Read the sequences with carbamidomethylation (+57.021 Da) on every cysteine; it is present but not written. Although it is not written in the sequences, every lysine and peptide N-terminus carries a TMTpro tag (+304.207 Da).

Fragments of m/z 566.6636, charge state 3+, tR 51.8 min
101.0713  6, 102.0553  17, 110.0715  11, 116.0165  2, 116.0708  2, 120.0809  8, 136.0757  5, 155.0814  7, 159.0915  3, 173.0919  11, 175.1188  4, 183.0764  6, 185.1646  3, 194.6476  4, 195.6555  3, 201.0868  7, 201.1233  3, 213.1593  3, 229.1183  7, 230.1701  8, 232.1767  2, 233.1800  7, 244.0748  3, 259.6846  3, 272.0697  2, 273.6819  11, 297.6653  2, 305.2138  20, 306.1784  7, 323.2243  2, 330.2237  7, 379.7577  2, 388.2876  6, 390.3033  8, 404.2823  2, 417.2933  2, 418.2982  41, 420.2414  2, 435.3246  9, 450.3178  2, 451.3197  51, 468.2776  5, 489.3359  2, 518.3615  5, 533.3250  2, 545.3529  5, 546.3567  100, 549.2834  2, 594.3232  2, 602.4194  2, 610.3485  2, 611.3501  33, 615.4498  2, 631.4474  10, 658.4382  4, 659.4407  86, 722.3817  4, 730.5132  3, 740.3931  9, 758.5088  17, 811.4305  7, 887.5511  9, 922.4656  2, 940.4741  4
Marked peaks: 101.07 is imm(Q), 102.06 is imm(E), 173.09 is internal EA-CO, 183.08 is internal EA-H2O, 185.16 is internal LV-CO, 201.09 is internal EA, 201.12 is internal VE-CO, 213.16 is internal LV, 229.12 is internal VE, 297.67 is y2-NH3^2, 305.21 is whole tag, 306.18 is y2^2, 390.30 is a1, 418.30 is b1, 451.32 is y1, 518.36 is a2, 546.36 is b2, 594.32 is y2-NH3, 611.35 is y2, 631.45 is a3, 659.44 is b3, 722.38 is y3-H2O, 730.51 is a4, 740.39 is y3, 758.51 is b4, 811.43 is y4, 887.55 is b5, 922.47 is y5-H2O, 940.47 is y5
Match: LQLVEAECK (confidence 0.99)
Mods: only the fixed ones; Molecular formula: C62[13C]14H130N14[15N]4O22S; Error: +0.6 ppm; Intensity explained: 77%; Backbone bonds with an ion: 8 of 8; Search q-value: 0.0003; Protein match: Rab GTPase-activating protein 1 (RABGAP1, Q9Y3P9); Precursor neutral mass: 1696.969 Da; Residues whose order the peaks leave open: none

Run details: Material from Homo sapiens was analysed. Time-resolved IMPRINTS-CETSA (thermal shift proteomics) study of PC3 prostate cancer cells treated with 1 mM gemfibrozil, to find proteins whose thermal stability changes over time after treatment. DMSO control and four treatment times (30 min, 2 h, 6 h, 12 h) in three biological replicates were TMT16-multiplexed per heating temperature and fractionated before LC-MS. The sample was digested using trypsin. Acquisition: HCD on Q Exactive.